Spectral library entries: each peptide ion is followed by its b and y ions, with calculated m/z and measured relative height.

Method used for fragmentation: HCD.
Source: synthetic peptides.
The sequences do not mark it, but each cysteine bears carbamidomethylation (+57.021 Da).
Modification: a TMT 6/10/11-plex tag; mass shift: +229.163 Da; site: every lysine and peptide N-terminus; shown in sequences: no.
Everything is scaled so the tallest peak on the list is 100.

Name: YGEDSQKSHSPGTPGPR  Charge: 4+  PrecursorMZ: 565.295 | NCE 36
BEGIN PEAKS
	175.119 Th / 33 <y1>
	272.172 Th / 15 <y2>
	329.193 Th / 11 <y3>
	341.188 Th / 19 <y7 2+>
	426.246 Th / 30 <y4>
	497.593 Th / 30 <b9 3+>
	526.604 Th / 44 <b10 3+>
	527.294 Th / 15 <y5>
	584.315 Th / 30 <y6>
	633.840 Th / 41 <b7 2+>
	677.356 Th / 67 <b8 2+>
	681.368 Th / 100 <y7>
	694.325 Th / 33 <b4>
	745.886 Th / 22 <b9 2+>
	768.400 Th / 33 <y8>
	789.402 Th / 19 <b10 2+>
END PEAKS

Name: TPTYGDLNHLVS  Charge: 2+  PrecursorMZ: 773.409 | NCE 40
BEGIN PEAKS
	205.118 Th / 2 <y2>
	331.218 Th / 75 <b1>
	455.261 Th / 3 <y4>
	509.254 Th / 1 <y9 2+>
	529.318 Th / 28 <b3>
	614.812 Th / 13 <b9 2+>
	671.354 Th / 2 <b10 2+>
	692.382 Th / 16 <b4>
	749.403 Th / 11 <b5>
	864.430 Th / 100 <b6>
	977.514 Th / 25 <b7>
	1091.557 Th / 69 <b8>
END PEAKS

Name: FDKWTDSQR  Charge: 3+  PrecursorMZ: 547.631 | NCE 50
BEGIN PEAKS
	175.119 Th / 100 <y1>
	303.178 Th / 9 <y2>
	377.239 Th / 15 <b1>
	390.210 Th / 88 <y3>
	425.265 Th / 14 <b3 2+>
	492.266 Th / 64 <b2>
	505.237 Th / 8 <y4>
	518.305 Th / 2 <b4 2+>
	568.829 Th / 2 <b5 2+>
	606.284 Th / 8 <y5>
	626.342 Th / 6 <b6 2+>
	792.363 Th / 7 <y6>
END PEAKS

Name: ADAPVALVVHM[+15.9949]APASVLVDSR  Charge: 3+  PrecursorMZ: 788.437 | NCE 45
BEGIN PEAKS
	175.119 Th / 20 <y1>
	262.151 Th / 79 <y2>
	301.207 Th / 8 <b1>
	377.178 Th / 3 <y3>
	416.234 Th / 47 <b2>
	476.246 Th / 2 <y4>
	487.271 Th / 59 <b3>
	584.324 Th / 15 <b4>
	589.330 Th / 3 <y5>
	601.858 Th / 1 <b10 2+>
	675.376 Th / 1 <b11 2+>
	683.393 Th / 57 <b5>
	688.399 Th / 3 <y6>
	754.430 Th / 100 <b6>
	759.421 Th / 1 <b13 2+>
	775.431 Th / 3 <y7>
	846.468 Th / 3 <y8>
	867.514 Th / 46 <b7>
	943.521 Th / 19 <y9>
	944.532 Th / 5 <b17 2+>
	966.582 Th / 19 <b8>
	1014.558 Th / 14 <y10>
	1065.651 Th / 8 <b9>
END PEAKS

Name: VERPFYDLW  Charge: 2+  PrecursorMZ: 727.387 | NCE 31
BEGIN PEAKS
	205.097 Th / 6 <y1>
	318.181 Th / 3 <y2>
	329.239 Th / 2 <b1>
	429.755 Th / 1 <b5 2+>
	458.281 Th / 3 <b2>
	511.287 Th / 2 <b6 2+>
	568.801 Th / 100 <b7 2+>
	614.382 Th / 3 <b3>
	625.343 Th / 15 <b8 2+>
	840.393 Th / 2 <y6>
	996.494 Th / 2 <y7>
	1125.536 Th / 3 <y8>
	1136.594 Th / 7 <b7>
	1249.678 Th / 3 <b8>
END PEAKS

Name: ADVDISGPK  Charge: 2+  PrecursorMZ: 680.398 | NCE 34
BEGIN PEAKS
	301.207 Th / 22 <b1>
	376.276 Th / 8 <y1>
	416.234 Th / 83 <b2>
	473.328 Th / 33 <y2>
	515.303 Th / 16 <b3>
	530.350 Th / 38 <y3>
	617.382 Th / 48 <y4>
	630.330 Th / 100 <b4>
	730.466 Th / 46 <y5>
	743.414 Th / 22 <b5>
	830.446 Th / 14 <b6>
	845.493 Th / 14 <y6>
	887.467 Th / 10 <b7>
	944.561 Th / 14 <y7>
	1059.588 Th / 7 <y8>
END PEAKS

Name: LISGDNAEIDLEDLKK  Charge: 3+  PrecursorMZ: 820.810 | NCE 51
BEGIN PEAKS
	343.254 Th / 100 <b1>
	376.276 Th / 31 <y1>
	423.812 Th / 6 <y3 2+>
	456.338 Th / 36 <b2>
	543.370 Th / 16 <b3>
	600.392 Th / 9 <b4>
	715.419 Th / 43 <b5>
	733.534 Th / 4 <y2>
	829.462 Th / 22 <b6>
	846.618 Th / 3 <y3>
	873.506 Th / 2 <y11 2+>
	900.499 Th / 6 <b7>
	1029.541 Th / 5 <b8>
	1257.652 Th / 1 <b10>
END PEAKS